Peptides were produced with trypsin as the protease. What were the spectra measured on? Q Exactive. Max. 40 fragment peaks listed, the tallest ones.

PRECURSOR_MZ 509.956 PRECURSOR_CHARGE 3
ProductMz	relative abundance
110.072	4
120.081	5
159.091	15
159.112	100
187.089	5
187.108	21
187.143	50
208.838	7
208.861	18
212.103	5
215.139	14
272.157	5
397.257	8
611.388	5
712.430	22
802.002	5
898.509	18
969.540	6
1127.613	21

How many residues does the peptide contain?
14 amino acid residues.

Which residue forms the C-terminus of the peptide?
It is lysine (K).

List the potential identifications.
SVTLGTAWTTLHLK
Confidence: 0.99
Lower-ranked matches: none found

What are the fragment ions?
397.257,y3
611.388,y5
712.430,y6
898.509,y7
969.540,y8
1127.613,y10
187.108,b2
159.112,a2
187.143,internal TL-CO
215.139,internal TL
272.157,internal TLG
110.072,immonium H
159.091,immonium W